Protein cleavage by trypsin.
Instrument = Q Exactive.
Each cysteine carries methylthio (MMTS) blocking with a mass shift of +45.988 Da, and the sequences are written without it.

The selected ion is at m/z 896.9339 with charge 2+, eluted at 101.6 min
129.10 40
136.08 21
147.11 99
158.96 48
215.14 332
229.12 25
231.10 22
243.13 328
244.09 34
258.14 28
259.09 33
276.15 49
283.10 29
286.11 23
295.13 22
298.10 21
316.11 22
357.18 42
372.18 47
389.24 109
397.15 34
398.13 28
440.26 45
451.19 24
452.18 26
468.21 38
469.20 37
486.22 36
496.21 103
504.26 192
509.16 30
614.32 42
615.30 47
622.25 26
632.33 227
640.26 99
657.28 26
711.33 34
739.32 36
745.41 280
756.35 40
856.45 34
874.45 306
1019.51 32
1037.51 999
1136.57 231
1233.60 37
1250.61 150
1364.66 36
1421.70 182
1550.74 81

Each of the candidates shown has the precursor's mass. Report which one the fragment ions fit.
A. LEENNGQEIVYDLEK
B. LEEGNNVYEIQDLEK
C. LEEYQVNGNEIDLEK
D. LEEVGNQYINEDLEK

B
A count of matched b and y ions gives 11 for A, 17 for B, 8 for C and 8 for D.

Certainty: firm
Assigned peaks:
  147.11 y1
  276.15 y2
  389.24 y3
  504.26 y4
  632.33 y5
  745.41 y6
  874.45 y7
  1037.51 y8
  1136.57 y9
  1250.61 y10
  1364.66 y11
  1421.70 y12
  1550.74 y13
  243.13 b2
  372.18 b3
  657.28 b6
  756.35 b7
  129.10 y1-H2O
  258.14 y2-H2O
  614.32 y5-H2O
  615.30 y5-NH3
  856.45 y7-H2O
  1019.51 y8-H2O
  1233.60 y10-NH3
  640.26 b6-NH3
  739.32 b7-NH3
  215.14 a2
  229.12 internal-DL
  231.10 internal-EE-CO
  244.09 internal-QD
  259.09 internal-EE
  286.11 internal-GNN
  298.10 internal-EEG-H2O
  316.11 internal-EEG
  357.18 internal-IQD
  486.22 internal-EIQD
  136.08 immonium Y